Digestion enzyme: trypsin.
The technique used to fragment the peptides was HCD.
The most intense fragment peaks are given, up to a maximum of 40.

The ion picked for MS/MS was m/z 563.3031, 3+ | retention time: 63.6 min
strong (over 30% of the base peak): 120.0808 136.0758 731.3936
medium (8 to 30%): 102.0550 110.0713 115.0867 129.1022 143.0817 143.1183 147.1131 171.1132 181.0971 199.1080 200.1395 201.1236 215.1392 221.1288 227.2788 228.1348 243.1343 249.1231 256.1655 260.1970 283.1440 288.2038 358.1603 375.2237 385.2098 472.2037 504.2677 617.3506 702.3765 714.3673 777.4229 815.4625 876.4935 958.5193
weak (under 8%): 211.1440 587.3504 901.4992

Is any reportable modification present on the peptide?
The answer is no.

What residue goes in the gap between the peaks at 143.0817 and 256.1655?
The two peaks differ by 113.0838; this matches leucine or isoleucine (L/I), residue mass 113.0841.

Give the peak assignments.
ion	m/z
y_1 +K	147.1131
y_2 +I	260.1970
y_3 +D	375.2237
y_4 +E	504.2677
y_5 +L	617.3506
y_6 +N	731.3936
y_8 +GI	901.4992
y_9 +G	958.5193
b_2 +AA	143.0817
b_3 +L	256.1655
b_4 +E	385.2098
y_1-H2O	129.1022
y_6-NH3	714.3673
a_2	115.0867
internal GI-CO	143.1183
internal GI	171.1132
internal PT-H2O	181.0971
internal PT	199.1080
internal IN-CO	200.1395
internal LE-CO	215.1392
internal TF-CO	221.1288
internal IN	228.1348
internal LE	243.1343
internal TF	249.1231
internal LED	358.1603
internal NLED	472.2037
immonium E	102.0550
immonium F	120.0808

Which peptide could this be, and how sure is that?
AALEPTFGGINLEDIK (very high, 99%)

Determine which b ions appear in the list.
b2, b3 and b4.

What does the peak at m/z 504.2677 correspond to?
The peak at m/z 504.2677 is assigned to y_4, which represents the last 4 residues (EDIK), charge 1+.